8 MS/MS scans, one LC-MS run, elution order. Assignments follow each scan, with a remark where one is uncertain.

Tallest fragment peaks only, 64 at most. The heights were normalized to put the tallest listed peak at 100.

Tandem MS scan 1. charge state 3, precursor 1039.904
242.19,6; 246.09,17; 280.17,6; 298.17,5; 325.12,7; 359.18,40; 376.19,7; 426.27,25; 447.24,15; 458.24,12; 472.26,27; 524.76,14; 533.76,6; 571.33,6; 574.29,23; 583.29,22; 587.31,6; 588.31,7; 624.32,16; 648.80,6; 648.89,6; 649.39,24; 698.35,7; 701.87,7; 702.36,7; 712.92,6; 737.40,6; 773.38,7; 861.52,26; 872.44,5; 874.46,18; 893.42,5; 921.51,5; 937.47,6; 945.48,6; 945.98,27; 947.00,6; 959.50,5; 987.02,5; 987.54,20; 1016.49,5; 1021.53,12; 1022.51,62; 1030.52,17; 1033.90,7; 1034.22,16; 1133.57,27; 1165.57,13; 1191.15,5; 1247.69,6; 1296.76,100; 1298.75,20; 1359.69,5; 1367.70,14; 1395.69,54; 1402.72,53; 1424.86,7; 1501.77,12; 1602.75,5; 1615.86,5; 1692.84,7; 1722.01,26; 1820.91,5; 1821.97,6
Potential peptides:
1. RPFC(cam)LQYTVMVPSLKPLVLHIHNTPR picked at isotope +1	0.90
Matched peaks:
242.19,6 = internal LK; 246.09,17 = none; 280.17,6 = internal PSL-H2O; 298.17,5 = internal PSL; 325.12,7 = none; 359.18,40 = none; 376.19,7 = none; 426.27,25 = internal PSLK; 447.24,15 = none; 458.24,12 = none; 472.26,27 = none; 524.76,14 = b8-H2O^2; 533.76,6 = b8^2; 571.33,6 = none; 574.29,23 = b9-H2O^2; 583.29,22 = b9^2; 587.31,6 = none; 588.31,7 = none; 624.32,16 = y5; 648.80,6 = none; 648.89,6 = y11^2; 649.39,24 = y11^2 M+1; 698.35,7 = b11^2; 701.87,7 = none; 702.36,7 = none; 712.92,6 = y12^2; 737.40,6 = y6; 773.38,7 = none; 861.52,26 = y15^2; 872.44,5 = none; 874.46,18 = y7; 893.42,5 = none; 921.51,5 = none; 937.47,6 = none; 945.48,6 = none; 945.98,27 = none; 947.00,6 = none; 959.50,5 = b16^2; 987.02,5 = none; 987.54,20 = y8; 1016.49,5 = none; 1021.53,12 = none; 1022.51,62 = none; 1030.52,17 = none; 1033.90,7 = p-NH3^3; 1034.22,16 = none; 1133.57,27 = none; 1165.57,13 = b9; 1191.15,5 = none; 1247.69,6 = none; 1296.76,100 = y11; 1298.75,20 = none; 1359.69,5 = none; 1367.70,14 = a11; 1395.69,54 = b11; 1402.72,53 = none; 1424.86,7 = y12; 1501.77,12 = none; 1602.75,5 = none; 1615.86,5 = none; 1692.84,7 = b14; 1722.01,26 = y15; 1820.91,5 = none; 1821.97,6 = none

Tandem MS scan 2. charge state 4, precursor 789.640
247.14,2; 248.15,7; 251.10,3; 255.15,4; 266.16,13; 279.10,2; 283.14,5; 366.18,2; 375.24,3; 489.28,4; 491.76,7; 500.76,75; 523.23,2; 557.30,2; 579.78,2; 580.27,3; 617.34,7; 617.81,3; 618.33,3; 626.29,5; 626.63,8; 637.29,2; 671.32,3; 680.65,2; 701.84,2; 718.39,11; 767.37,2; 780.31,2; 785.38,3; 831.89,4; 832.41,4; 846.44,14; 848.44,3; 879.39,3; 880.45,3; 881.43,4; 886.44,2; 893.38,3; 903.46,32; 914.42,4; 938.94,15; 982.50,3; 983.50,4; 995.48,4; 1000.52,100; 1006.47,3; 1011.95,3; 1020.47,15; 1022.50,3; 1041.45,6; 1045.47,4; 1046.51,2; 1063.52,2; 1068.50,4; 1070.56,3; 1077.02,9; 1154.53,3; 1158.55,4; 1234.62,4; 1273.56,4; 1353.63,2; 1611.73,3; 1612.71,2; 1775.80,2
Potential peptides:
1. HKPMYQEMIDKFNVDYLPGGATQNSIR picked at isotope +3	0.99
Matched peaks:
247.14,2 = none; 248.15,7 = b2-H2O; 251.10,3 = internal DY-CO; 255.15,4 = none; 266.16,13 = b2; 279.10,2 = internal DY; 283.14,5 = internal PGGA; 366.18,2 = none; 375.24,3 = y3; 489.28,4 = y4; 491.76,7 = y10-H2O^2; 500.76,75 = y10^2; 523.23,2 = b8^2; 557.30,2 = y11^2; 579.78,2 = b9^2; 580.27,3 = b9^2 M+1; 617.34,7 = y5; 617.81,3 = none; 618.33,3 = none; 626.29,5 = b15^3; 626.63,8 = b15^3 M+1; 637.29,2 = b10^2; 671.32,3 = none; 680.65,2 = b16^3; 701.84,2 = none; 718.39,11 = y6; 767.37,2 = b6-H2O; 780.31,2 = internal PMYQEM; 785.38,3 = b6; 831.89,4 = b13^2; 832.41,4 = none; 846.44,14 = y8; 848.44,3 = none; 879.39,3 = none; 880.45,3 = none; 881.43,4 = b14^2; 886.44,2 = y9-NH3; 893.38,3 = none; 903.46,32 = y9; 914.42,4 = b7; 938.94,15 = b15^2; 982.50,3 = y10-H2O; 983.50,4 = y10-NH3; 995.48,4 = none; 1000.52,100 = y10; 1006.47,3 = none; 1011.95,3 = b16-NH3^2; 1020.47,15 = b16^2; 1022.50,3 = none; 1041.45,6 = none; 1045.47,4 = b8; 1046.51,2 = none; 1063.52,2 = none; 1068.50,4 = b17-NH3^2; 1070.56,3 = none; 1077.02,9 = b17^2; 1154.53,3 = none; 1158.55,4 = b9; 1234.62,4 = none; 1273.56,4 = b10; 1353.63,2 = none; 1611.73,3 = none; 1612.71,2 = none; 1775.80,2 = none

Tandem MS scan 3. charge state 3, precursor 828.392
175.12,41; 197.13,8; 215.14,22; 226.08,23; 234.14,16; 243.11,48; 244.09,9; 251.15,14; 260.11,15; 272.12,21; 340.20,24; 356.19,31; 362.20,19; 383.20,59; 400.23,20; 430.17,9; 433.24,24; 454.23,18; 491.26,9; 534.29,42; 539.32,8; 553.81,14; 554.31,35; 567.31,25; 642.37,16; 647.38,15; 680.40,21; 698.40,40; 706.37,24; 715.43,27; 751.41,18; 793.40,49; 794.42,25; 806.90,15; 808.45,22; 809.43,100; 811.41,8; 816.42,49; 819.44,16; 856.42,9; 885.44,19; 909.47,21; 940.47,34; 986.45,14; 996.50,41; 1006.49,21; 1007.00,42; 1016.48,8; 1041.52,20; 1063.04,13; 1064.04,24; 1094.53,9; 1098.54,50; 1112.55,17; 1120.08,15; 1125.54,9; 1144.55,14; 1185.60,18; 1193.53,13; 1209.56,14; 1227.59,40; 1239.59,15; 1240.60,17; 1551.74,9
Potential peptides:
1. APVGEIIQGC(cam)SMNESDFITAQSK picked at isotope +1	0.99
Matched peaks:
175.12,41 = none; 197.13,8 = none; 215.14,22 = none; 226.08,23 = none; 234.14,16 = y2; 243.11,48 = none; 244.09,9 = none; 251.15,14 = none; 260.11,15 = none; 272.12,21 = none; 340.20,24 = none; 356.19,31 = none; 362.20,19 = y3; 383.20,59 = none; 400.23,20 = none; 430.17,9 = none; 433.24,24 = y4; 454.23,18 = b5; 491.26,9 = none; 534.29,42 = y5; 539.32,8 = a6; 553.81,14 = none; 554.31,35 = none; 567.31,25 = b6; 642.37,16 = none; 647.38,15 = y6; 680.40,21 = b7; 698.40,40 = none; 706.37,24 = none; 715.43,27 = none; 751.41,18 = none; 793.40,49 = none; 794.42,25 = none; 806.90,15 = none; 808.45,22 = b8; 809.43,100 = none; 811.41,8 = none; 816.42,49 = none; 819.44,16 = none; 856.42,9 = none; 885.44,19 = none; 909.47,21 = y8; 940.47,34 = none; 986.45,14 = none; 996.50,41 = y9; 1006.49,21 = none; 1007.00,42 = none; 1016.48,8 = none; 1041.52,20 = none; 1063.04,13 = none; 1064.04,24 = none; 1094.53,9 = b11-H2O; 1098.54,50 = none; 1112.55,17 = b11; 1120.08,15 = none; 1125.54,9 = y10; 1144.55,14 = none; 1185.60,18 = none; 1193.53,13 = none; 1209.56,14 = none; 1227.59,40 = none; 1239.59,15 = y11; 1240.60,17 = none; 1551.74,9 = none

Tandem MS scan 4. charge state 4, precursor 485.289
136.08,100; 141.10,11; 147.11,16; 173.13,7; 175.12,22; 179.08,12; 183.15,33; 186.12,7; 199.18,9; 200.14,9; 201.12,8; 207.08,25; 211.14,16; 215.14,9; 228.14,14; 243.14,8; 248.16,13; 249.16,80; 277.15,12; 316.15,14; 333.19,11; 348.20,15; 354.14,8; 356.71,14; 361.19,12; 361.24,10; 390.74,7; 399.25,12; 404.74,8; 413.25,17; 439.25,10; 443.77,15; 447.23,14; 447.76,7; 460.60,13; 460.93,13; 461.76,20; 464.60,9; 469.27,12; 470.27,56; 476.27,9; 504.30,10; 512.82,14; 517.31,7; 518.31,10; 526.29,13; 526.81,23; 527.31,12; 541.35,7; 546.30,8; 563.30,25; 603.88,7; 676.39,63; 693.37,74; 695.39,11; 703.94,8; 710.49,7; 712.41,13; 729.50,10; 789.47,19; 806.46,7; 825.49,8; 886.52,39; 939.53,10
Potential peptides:
1. K(cam)KGGIGNINIPILSDLTK	0.40
2. (cam)-KKGGIGNINIPILSDLTK	0.20
3. KK(cam)GGIGNINIPILSDLTK	0.10
4. anything else	0.30
Localization is not certain.
Matched peaks for the first candidate:
136.08,100 = none; 141.10,11 = none; 147.11,16 = y1; 173.13,7 = none; 175.12,22 = none; 179.08,12 = none; 183.15,33 = none; 186.12,7 = b3^2; 199.18,9 = none; 200.14,9 = none; 201.12,8 = none; 207.08,25 = none; 211.14,16 = none; 215.14,9 = none; 228.14,14 = internal GGI; 243.14,8 = none; 248.16,13 = y2; 249.16,80 = none; 277.15,12 = none; 316.15,14 = internal LSD; 333.19,11 = none; 348.20,15 = b7-NH3^2; 354.14,8 = none; 356.71,14 = b7^2; 361.19,12 = none; 361.24,10 = y3; 390.74,7 = none; 399.25,12 = none; 404.74,8 = b8-NH3^2; 413.25,17 = b8^2; 439.25,10 = none; 443.77,15 = y8^2; 447.23,14 = none; 447.76,7 = none; 460.60,13 = none; 460.93,13 = none; 461.76,20 = b9-NH3^2; 464.60,9 = none; 469.27,12 = none; 470.27,56 = b9^2; 476.27,9 = y4; 504.30,10 = none; 512.82,14 = none; 517.31,7 = none; 518.31,10 = b10-NH3^2; 526.29,13 = internal PILSD; 526.81,23 = b10^2; 527.31,12 = none; 541.35,7 = b5; 546.30,8 = none; 563.30,25 = y5; 603.88,7 = none; 676.39,63 = y6; 693.37,74 = none; 695.39,11 = b7-NH3; 703.94,8 = none; 710.49,7 = none; 712.41,13 = b7; 729.50,10 = none; 789.47,19 = y7; 806.46,7 = none; 825.49,8 = b8; 886.52,39 = y8; 939.53,10 = b9

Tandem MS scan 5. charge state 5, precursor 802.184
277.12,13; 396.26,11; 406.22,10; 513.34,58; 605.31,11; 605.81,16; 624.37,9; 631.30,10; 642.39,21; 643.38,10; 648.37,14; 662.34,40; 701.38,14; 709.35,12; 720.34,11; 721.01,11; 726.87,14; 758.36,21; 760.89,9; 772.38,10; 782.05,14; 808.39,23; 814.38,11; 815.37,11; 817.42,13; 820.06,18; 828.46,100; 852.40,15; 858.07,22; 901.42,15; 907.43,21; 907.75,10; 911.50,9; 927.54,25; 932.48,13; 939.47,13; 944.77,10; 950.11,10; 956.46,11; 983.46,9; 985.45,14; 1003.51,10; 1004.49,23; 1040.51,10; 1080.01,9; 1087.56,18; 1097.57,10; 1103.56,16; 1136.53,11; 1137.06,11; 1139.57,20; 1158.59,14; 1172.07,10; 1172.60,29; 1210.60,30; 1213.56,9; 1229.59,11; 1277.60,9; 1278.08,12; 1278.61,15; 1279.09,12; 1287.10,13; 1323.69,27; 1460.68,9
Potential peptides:
1. QKHFQGGQWYGVDINREDIADN(deam)FEAC(cam)VWEPAVVK	0.70
2. QKHFQGGQWYGVDINREDIADNFEAC(cam)VWEPAVVK picked at isotope +1	0.15
3. anything else	0.15
Either deamidation, or the instrument picked a heavier isotope.
Matched peaks for the first candidate:
277.12,13 = none; 396.26,11 = none; 406.22,10 = y7-NH3^2; 513.34,58 = y5; 605.31,11 = none; 605.81,16 = none; 624.37,9 = y6-H2O; 631.30,10 = none; 642.39,21 = y6; 643.38,10 = none; 648.37,14 = none; 662.34,40 = none; 701.38,14 = none; 709.35,12 = b6-NH3; 720.34,11 = b18^3; 721.01,11 = none; 726.87,14 = none; 758.36,21 = none; 760.89,9 = none; 772.38,10 = none; 782.05,14 = none; 808.39,23 = none; 814.38,11 = b14-NH3^2; 815.37,11 = none; 817.42,13 = none; 820.06,18 = b21^3; 828.46,100 = y7; 852.40,15 = none; 858.07,22 = none; 901.42,15 = none; 907.43,21 = b23^3; 907.75,10 = none; 911.50,9 = none; 927.54,25 = y8; 932.48,13 = none; 939.47,13 = none; 944.77,10 = none; 950.11,10 = none; 956.46,11 = none; 983.46,9 = none; 985.45,14 = none; 1003.51,10 = none; 1004.49,23 = none; 1040.51,10 = none; 1080.01,9 = b18^2; 1087.56,18 = y9; 1097.57,10 = none; 1103.56,16 = none; 1136.53,11 = b19^2; 1137.06,11 = none; 1139.57,20 = none; 1158.59,14 = y10; 1172.07,10 = b20^2; 1172.60,29 = none; 1210.60,30 = none; 1213.56,9 = none; 1229.59,11 = b21^2; 1277.60,9 = none; 1278.08,12 = b22-H2O^2; 1278.61,15 = none; 1279.09,12 = none; 1287.10,13 = b22^2; 1323.69,27 = none; 1460.68,9 = b25^2

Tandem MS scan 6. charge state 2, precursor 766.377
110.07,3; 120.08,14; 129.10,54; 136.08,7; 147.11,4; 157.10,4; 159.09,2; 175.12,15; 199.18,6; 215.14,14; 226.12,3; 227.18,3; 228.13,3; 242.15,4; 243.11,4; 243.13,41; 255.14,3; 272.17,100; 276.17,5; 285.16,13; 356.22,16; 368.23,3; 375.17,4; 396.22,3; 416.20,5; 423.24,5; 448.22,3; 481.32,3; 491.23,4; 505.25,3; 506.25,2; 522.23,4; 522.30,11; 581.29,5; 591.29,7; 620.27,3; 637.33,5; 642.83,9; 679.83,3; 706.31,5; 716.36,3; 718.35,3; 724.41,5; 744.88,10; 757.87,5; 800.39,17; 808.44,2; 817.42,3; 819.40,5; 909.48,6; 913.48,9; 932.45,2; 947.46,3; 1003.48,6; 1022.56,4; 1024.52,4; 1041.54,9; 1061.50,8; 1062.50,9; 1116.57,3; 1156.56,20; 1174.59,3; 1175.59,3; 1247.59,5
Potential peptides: no peptide assigned

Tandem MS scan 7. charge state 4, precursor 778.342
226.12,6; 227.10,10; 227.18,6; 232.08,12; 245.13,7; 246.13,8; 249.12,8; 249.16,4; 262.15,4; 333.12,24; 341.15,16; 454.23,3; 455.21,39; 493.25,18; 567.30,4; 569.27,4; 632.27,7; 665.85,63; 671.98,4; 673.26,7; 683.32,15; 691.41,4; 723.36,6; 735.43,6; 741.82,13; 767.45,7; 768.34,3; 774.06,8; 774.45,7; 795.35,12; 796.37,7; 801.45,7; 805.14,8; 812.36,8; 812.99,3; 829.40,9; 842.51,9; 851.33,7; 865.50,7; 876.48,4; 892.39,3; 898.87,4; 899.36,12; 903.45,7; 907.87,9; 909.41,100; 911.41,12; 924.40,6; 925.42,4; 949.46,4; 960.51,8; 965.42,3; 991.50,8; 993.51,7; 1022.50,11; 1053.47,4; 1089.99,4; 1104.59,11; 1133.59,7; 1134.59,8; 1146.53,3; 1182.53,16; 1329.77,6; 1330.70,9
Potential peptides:
1. C(cam)ATPQDLMNMQHC(cam)NLLC(cam)LPENYQMK picked at isotope +1	0.90
Matched peaks:
226.12,6 = internal PQ; 227.10,10 = internal PE; 227.18,6 = internal LL; 232.08,12 = b2; 245.13,7 = none; 246.13,8 = none; 249.12,8 = none; 249.16,4 = none; 262.15,4 = none; 333.12,24 = b3; 341.15,16 = internal PQD; 454.23,3 = internal PQDL; 455.21,39 = y7^2; 493.25,18 = none; 567.30,4 = none; 569.27,4 = y4; 632.27,7 = none; 665.85,63 = none; 671.98,4 = none; 673.26,7 = b6; 683.32,15 = y5; 691.41,4 = none; 723.36,6 = none; 735.43,6 = none; 741.82,13 = none; 767.45,7 = none; 768.34,3 = b7-H2O; 774.06,8 = none; 774.45,7 = none; 795.35,12 = none; 796.37,7 = none; 801.45,7 = none; 805.14,8 = none; 812.36,8 = y6; 812.99,3 = none; 829.40,9 = none; 842.51,9 = none; 851.33,7 = b14^2; 865.50,7 = none; 876.48,4 = none; 892.39,3 = y7-NH3; 898.87,4 = b15-H2O^2; 899.36,12 = none; 903.45,7 = none; 907.87,9 = b15^2; 909.41,100 = y7; 911.41,12 = none; 924.40,6 = none; 925.42,4 = none; 949.46,4 = none; 960.51,8 = none; 965.42,3 = none; 991.50,8 = none; 993.51,7 = none; 1022.50,11 = y8; 1053.47,4 = none; 1089.99,4 = none; 1104.59,11 = none; 1133.59,7 = none; 1134.59,8 = none; 1146.53,3 = none; 1182.53,16 = y9; 1329.77,6 = none; 1330.70,9 = none

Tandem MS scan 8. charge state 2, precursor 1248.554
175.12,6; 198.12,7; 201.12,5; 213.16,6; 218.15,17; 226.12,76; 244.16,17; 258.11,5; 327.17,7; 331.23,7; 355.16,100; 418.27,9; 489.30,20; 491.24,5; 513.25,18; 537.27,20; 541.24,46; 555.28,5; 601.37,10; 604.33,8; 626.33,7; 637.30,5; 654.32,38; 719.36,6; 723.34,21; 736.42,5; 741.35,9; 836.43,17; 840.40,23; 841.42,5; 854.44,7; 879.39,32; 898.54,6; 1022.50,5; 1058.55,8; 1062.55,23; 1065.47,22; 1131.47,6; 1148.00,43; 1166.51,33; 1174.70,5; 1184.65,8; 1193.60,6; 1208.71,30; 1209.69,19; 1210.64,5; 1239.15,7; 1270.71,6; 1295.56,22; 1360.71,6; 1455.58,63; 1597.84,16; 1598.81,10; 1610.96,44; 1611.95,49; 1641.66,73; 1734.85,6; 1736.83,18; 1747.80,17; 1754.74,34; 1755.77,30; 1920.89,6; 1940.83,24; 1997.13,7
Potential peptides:
1. SLPQEWLWC(cam)ETWC(cam)DDASLAK picked at isotope +1	0.99
Matched peaks:
175.12,6 = none; 198.12,7 = internal PQ-CO; 201.12,5 = b2; 213.16,6 = none; 218.15,17 = y2; 226.12,76 = internal PQ; 244.16,17 = none; 258.11,5 = internal QE; 327.17,7 = none; 331.23,7 = y3; 355.16,100 = internal PQE; 418.27,9 = y4; 489.30,20 = y5; 491.24,5 = none; 513.25,18 = none; 537.27,20 = b5-H2O; 541.24,46 = internal PQEW; 555.28,5 = b5; 601.37,10 = none; 604.33,8 = y6; 626.33,7 = none; 637.30,5 = none; 654.32,38 = internal PQEWL; 719.36,6 = y7; 723.34,21 = b6-H2O; 736.42,5 = none; 741.35,9 = b6; 836.43,17 = b7-H2O; 840.40,23 = internal PQEWLW; 841.42,5 = none; 854.44,7 = b7; 879.39,32 = y8; 898.54,6 = none; 1022.50,5 = b8-H2O; 1058.55,8 = none; 1062.55,23 = none; 1065.47,22 = y9; 1131.47,6 = none; 1148.00,43 = y18^2; 1166.51,33 = y10; 1174.70,5 = none; 1184.65,8 = none; 1193.60,6 = none; 1208.71,30 = none; 1209.69,19 = none; 1210.64,5 = none; 1239.15,7 = none; 1270.71,6 = none; 1295.56,22 = y11; 1360.71,6 = none; 1455.58,63 = y12; 1597.84,16 = none; 1598.81,10 = none; 1610.96,44 = none; 1611.95,49 = none; 1641.66,73 = y13; 1734.85,6 = none; 1736.83,18 = none; 1747.80,17 = none; 1754.74,34 = y14; 1755.77,30 = none; 1920.89,6 = none; 1940.83,24 = y15; 1997.13,7 = none

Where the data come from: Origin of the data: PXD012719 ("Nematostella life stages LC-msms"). Sample organism: Nematostella vectensis. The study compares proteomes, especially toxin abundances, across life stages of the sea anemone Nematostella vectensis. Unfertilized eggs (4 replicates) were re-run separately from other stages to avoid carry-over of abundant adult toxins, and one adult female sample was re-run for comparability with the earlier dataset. Proteins were subjected to digestion with trypsin. Spectra were recorded on Q Exactive using HCD fragmentation.